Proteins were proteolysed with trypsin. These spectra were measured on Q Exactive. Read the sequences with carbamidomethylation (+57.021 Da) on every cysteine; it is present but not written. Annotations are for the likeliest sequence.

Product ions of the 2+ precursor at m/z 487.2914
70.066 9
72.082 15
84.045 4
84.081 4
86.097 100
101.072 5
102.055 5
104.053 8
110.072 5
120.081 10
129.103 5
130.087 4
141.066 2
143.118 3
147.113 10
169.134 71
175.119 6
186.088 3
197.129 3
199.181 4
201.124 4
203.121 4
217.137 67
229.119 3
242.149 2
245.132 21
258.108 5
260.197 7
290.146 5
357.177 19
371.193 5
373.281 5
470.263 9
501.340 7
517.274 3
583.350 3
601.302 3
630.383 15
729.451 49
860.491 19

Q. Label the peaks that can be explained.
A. {"147.113": "y_1", "260.197": "y_2", "373.281": "y_3", "501.340": "y_4", "630.383": "y_5", "729.451": "y_6", "860.491": "y_7", "245.132": "b_2", "601.302": "b_5", "129.103": "y_1-18", "130.087": "y_1-17", "217.137": "a_2", "201.124": "int(VE-28)", "229.119": "int(VE)", "242.149": "int(QI)", "258.108": "int(EQ)", "357.177": "int(VEQ)", "371.193": "int(EQI)", "470.263": "int(VEQI)", "72.082": "V immonium", "84.045": "E-18 immonium", "84.081": "K-17 immonium", "86.097": "L/I immonium", "101.072": "Q immonium", "102.055": "E immonium", "104.053": "M immonium"}

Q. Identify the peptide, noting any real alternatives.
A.
- LMVEQILK: 99%

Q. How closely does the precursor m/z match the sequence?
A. The expected m/z is 487.2912, making the error +0.5 ppm.

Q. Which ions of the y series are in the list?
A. y1, y2, y3, y4, y5, y6 and y7.

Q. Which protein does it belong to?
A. UDP-glucose 4-epimerase (galE, A0A6L9JKI8), residues 154 to 161.

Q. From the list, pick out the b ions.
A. b2 and b5.